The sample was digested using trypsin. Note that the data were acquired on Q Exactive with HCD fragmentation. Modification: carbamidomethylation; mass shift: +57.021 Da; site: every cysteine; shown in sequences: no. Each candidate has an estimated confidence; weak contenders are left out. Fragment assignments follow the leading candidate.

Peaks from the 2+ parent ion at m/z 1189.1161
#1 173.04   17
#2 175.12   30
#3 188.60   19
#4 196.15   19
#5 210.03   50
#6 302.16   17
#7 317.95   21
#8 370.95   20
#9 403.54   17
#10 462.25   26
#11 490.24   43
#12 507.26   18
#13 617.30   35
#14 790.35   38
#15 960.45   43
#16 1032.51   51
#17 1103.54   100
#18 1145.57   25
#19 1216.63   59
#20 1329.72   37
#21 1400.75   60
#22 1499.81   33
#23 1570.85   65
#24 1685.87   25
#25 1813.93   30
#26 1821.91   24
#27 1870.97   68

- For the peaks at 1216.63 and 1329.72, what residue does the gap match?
  The two peaks differ by 113.09; this matches leucine or isoleucine (L/I), residue mass 113.08.

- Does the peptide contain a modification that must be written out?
  None.

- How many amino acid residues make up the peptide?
  24 residues in total.

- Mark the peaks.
  - y1, 175.12
- b5-17, 490.24
- b5, 507.26
- y5, 617.30
- b9-17, 790.35
- b11-17, 960.45
- y9, 1032.51
- y10, 1103.54
- y11, 1216.63
- y12, 1329.72
- y13, 1400.75
- y14, 1499.81
- y15, 1570.85
- y16, 1685.87
- y18, 1813.93
- y19, 1870.97

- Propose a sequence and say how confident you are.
  QIGAHGGADAVALIASSQIAQNER
Certainty: near certain

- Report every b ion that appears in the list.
  b5.

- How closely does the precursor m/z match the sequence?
  m/z calculated: 1189.1146. Resulting error: +1.3 ppm.

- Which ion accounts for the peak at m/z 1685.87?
  At m/z 1685.87: y16, corresponding to the last 16 residues (DAVALIASSQIAQNER), charge 1+.